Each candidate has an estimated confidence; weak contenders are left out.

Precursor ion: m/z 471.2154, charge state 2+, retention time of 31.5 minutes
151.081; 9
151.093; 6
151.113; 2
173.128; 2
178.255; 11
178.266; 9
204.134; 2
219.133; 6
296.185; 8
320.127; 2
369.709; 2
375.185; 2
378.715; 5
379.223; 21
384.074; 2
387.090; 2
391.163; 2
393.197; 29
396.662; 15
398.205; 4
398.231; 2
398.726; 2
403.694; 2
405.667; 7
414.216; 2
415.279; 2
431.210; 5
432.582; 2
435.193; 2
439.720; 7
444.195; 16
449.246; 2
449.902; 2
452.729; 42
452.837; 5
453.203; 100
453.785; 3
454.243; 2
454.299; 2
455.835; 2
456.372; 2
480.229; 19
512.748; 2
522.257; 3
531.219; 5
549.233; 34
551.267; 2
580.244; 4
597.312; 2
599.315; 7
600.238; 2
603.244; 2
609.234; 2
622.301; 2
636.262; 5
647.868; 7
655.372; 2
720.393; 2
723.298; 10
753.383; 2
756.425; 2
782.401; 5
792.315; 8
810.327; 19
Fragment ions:
219.133,y(2) +SL
393.197,y(4) +SS
480.229,y(5) +S
551.267,y(6) +A
622.301,y(7) +A
320.127,b(3) +M[Oxidation]AT
391.163,b(4) +A
549.233,b(6) +AS
636.262,b(7) +S
723.298,b(8) +S
810.327,b(9) +S
375.185,y(4)-18
398.205,b(5)-64
444.195,b(5)-18
531.219,b(6)-18
792.315,b(9)-18
Peptide candidates:
1. M[Oxidation]ATAASSSSL (99%)
Modified residues: oxidation on M1
Chemical formula: C36H64N10O17S
Precursor error: -1.0 ppm
Share of listed intensity explained: 33%
Bond coverage: 7 of 9
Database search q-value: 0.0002
Measured neutral mass: 940.416 Da

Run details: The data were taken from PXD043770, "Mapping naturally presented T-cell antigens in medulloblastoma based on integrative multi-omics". The sample derives from Homo sapiens. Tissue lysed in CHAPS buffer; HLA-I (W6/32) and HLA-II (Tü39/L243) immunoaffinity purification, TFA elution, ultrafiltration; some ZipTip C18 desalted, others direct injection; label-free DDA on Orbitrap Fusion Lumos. The peptides were not produced by a protease digestion step. MS2 spectra: CID, acquired on Orbitrap Fusion Lumos.